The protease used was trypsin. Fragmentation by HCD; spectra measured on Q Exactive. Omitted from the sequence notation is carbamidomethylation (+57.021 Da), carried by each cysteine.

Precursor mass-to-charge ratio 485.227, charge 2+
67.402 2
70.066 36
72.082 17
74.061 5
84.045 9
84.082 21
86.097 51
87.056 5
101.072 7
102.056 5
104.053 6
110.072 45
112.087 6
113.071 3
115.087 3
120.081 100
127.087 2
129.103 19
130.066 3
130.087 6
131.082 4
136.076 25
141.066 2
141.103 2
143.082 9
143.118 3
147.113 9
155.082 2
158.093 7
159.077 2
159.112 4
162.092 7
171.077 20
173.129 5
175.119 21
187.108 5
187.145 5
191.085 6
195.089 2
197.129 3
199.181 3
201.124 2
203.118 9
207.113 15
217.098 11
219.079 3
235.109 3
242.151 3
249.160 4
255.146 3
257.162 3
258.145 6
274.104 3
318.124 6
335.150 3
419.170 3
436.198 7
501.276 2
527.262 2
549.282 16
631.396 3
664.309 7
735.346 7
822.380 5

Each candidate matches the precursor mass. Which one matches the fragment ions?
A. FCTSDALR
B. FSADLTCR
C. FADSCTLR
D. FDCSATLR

Candidate B. Matching the b and y ions to the spectrum gives 2 for A, 8 for B, 3 for C and 2 for D.

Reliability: 90%
Fragment ions: 74.061 [Imm-T], 86.097 [Imm-L/I], 112.087 [Imm-R-NH3], 120.081 [Imm-F], 131.082 [internal-SA-CO], 141.066 [internal-SA-H2O], 158.093 [y1-NH3], 159.077 [internal-SA], 175.119 [y1], 207.113 [a2], 217.098 [b2-H2O], 235.109 [b2], 274.104 [internal-SAD], 318.124 [y2-NH3], 335.150 [y2], 419.170 [y3-NH3], 436.198 [y3], 549.282 [y4], 664.309 [y5], 735.346 [y6], 822.380 [y7]